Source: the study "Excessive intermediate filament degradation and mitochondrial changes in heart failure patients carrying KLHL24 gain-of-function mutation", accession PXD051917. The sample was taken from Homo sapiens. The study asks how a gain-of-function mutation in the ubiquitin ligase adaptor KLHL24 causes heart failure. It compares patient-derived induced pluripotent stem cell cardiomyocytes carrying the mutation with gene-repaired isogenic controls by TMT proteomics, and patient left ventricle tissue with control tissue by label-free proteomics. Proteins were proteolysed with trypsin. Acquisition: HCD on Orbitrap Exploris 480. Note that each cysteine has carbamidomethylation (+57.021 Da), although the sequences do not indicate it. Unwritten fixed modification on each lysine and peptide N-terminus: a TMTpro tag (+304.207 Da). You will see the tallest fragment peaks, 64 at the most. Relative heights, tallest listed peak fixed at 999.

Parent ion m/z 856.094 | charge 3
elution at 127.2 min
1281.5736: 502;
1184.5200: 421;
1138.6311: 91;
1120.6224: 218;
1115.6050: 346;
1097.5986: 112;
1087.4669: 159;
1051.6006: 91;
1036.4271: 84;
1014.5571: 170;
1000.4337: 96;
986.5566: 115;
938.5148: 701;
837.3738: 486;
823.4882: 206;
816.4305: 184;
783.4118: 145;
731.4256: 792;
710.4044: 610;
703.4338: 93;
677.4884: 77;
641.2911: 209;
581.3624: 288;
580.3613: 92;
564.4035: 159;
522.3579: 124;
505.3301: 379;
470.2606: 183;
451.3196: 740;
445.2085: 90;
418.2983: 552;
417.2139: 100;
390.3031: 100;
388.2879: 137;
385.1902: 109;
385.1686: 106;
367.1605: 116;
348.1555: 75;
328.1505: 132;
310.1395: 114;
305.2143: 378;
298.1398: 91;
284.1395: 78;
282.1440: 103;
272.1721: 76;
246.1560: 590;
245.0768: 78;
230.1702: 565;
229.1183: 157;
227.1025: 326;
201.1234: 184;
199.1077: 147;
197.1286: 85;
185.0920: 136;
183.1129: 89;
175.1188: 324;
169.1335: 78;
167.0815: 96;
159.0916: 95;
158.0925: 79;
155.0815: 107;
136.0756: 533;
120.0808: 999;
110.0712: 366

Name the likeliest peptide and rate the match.
LYELDISFPPSYPYSEDAR (very high, 99%)

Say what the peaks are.
immonium F = 120.0808 | immonium Y = 136.0756 | y1-NH3+ = 158.0925 | internal PS-H2O = 167.0815 | y1+ = 175.1188 | internal IS-H2O = 183.1129 | internal PS = 185.0920 | internal IS = 201.1234 | internal LD = 229.1183 | internal ED = 245.0768 | y2+ = 246.1560 | internal PPS = 282.1440 | tag ion = 305.2143 | internal PSY = 348.1555 | a1+ = 390.3031 | b1+ = 418.2983 | internal PPSY = 445.2085 | b2+ = 581.3624 | y11++ = 641.2911 | b3+ = 710.4044 | b4+ = 823.4882 | y7+ = 837.3738 | b5+ = 938.5148 | y8+ = 1000.4337 | b6+ = 1051.6006 | y9+ = 1087.4669 | b7-H2O+ = 1120.6224 | b7+ = 1138.6311 | y10+ = 1184.5200 | y11+ = 1281.5736

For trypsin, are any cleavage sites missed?
Missed cleavages: none.

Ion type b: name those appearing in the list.
b1, b2, b3, b4, b5, b6 and b7.

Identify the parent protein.
Inositol polyphosphate-5-phosphatase A (INPP5A, Q14642), residues 316 to 334.

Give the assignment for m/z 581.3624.
At m/z 581.3624 the ion is b2+, which denotes the first 2 residues (LY), charge 1+.